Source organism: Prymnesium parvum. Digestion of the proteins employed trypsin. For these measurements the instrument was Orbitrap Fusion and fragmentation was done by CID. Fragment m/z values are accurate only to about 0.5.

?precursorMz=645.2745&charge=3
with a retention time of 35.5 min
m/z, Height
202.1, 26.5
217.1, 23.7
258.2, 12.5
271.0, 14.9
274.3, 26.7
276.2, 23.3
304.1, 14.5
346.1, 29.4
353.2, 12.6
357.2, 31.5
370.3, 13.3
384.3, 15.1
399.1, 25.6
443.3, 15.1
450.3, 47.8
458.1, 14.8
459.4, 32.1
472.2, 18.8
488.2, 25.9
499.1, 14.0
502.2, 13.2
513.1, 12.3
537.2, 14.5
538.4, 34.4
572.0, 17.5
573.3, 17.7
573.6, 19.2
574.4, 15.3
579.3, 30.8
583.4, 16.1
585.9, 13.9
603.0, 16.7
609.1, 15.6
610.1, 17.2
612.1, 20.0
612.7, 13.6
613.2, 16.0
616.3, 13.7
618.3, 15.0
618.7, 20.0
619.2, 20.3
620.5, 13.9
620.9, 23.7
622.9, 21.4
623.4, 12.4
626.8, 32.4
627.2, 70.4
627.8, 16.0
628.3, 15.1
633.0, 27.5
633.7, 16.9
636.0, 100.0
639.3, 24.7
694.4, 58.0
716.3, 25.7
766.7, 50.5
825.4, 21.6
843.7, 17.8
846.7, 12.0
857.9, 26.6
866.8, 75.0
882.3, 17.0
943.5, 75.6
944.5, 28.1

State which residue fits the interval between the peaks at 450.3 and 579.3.
The spacing of 129.0 matches glutamate (E), whose residue mass is 129.0.

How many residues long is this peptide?
Residue count: 18.

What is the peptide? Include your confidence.
- SNSITHPGEEGMDESSTR - near certain, 99%

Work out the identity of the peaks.
b2 at 202.1; y2-18 at 258.2; y2 at 276.2; b4-18 at 384.3; y4 at 450.3; y5 at 579.3; b12^2+ at 620.9; y6 at 694.4; y13^2+ at 716.3; y14^2+ at 766.7; y7 at 825.4; y16^2+ at 866.8; y8 at 882.3

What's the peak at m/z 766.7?
At m/z 766.7: y14^2+, corresponding to the last 14 residues (THPGEEGMDESSTR), charge 2+.

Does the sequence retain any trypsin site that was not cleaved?
Zero missed sites.

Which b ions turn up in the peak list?
b2 and b12.

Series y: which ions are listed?
y2, y4, y5, y6, y7, y8, y13, y14 and y16.